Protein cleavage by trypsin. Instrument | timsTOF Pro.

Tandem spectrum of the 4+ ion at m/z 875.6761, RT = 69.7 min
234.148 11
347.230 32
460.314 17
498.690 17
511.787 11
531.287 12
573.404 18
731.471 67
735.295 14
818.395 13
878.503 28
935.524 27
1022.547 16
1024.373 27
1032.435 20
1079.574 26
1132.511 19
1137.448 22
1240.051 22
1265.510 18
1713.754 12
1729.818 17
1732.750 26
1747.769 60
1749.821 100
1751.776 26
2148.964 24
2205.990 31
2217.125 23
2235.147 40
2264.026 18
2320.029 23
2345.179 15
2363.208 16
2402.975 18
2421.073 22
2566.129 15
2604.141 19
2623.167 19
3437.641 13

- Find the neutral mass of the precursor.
  3498.675 Da, i.e. (m/z − 1.00728) × 4.

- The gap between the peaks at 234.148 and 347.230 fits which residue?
  The match is leucine or isoleucine (L/I): gap 113.082, residue mass 113.084.

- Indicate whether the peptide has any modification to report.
  Yes. Present: propionamide on C6, propionamide on C8 and oxidation on M26.

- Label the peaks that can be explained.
  234.15: y2, 347.23: y3, 460.31: y4, 573.40: y5, 731.47: y7, 878.50: y8, 935.52: y9, 1022.55: y10, 511.79: y10^2, 1079.57: y11, 2235.15: y23, 2363.21: y24, 735.30: b6, 1024.37: b8, 1137.45: b9, 1265.51: b10, 2148.96: b18, 2205.99: b19, 2320.03: b21, 2421.07: b22, 531.29: y11-H2O^2, 2217.13: y23-H2O, 2345.18: y24-H2O, 2604.14: b25-H2O

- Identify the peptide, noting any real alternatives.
  1) KESESC[Propionamide]DC[Propionamide]LQGFQLTHSLGGGTGSGM[Oxidation]GTLLISK, probability 0.99